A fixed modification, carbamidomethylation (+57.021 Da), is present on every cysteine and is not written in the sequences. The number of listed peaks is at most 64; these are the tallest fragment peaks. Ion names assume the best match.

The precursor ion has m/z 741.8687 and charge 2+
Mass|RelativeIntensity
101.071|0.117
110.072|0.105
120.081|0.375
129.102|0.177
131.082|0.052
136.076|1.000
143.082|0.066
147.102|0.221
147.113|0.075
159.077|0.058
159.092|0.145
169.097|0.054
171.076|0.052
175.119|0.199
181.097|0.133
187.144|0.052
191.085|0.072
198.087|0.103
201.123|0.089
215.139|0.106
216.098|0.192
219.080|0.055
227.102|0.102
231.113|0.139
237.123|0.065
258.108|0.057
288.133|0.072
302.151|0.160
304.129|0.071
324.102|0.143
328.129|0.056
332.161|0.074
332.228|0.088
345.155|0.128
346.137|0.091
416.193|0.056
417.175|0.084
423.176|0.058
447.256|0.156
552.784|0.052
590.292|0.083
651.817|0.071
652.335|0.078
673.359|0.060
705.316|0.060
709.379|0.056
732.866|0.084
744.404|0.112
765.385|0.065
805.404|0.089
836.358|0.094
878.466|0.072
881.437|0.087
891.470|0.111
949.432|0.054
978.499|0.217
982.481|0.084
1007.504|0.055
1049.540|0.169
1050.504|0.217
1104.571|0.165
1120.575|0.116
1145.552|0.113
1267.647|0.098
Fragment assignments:
175.119 y1
673.359 y6
744.404 y7
891.470 y8
978.499 y9
1049.540 y10
1120.575 y11
1267.647 y12
216.098 b2
198.087 b2-H2O
345.155 b3-H2O
346.137 b3-NH3
416.193 b4-H2O
417.175 b4-NH3
101.071 a1
732.866 precursor-H2O²⁺
120.081 immonium F
Ranked matches:
- QSFAASFANAEALR, probability 99%
Calculated mass: 1481.7263 Da; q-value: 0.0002; Protein match: Polycystin cation channel PKD1/PKD2 domain-containing protein (CHLRE_12g539650v5, A0A2K3D706); Residues: 2908-2921; Measured neutral mass: 1481.723 Da

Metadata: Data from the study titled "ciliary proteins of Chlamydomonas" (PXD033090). The sample analysed here came from Chlamydomonas reinhardtii. Experimental condition: strain: 21gr (CC-1690, mt+); genotype: wild type; material: cilia. Protease used: trypsin. How were the spectra acquired? On Q Exactive HF, using HCD.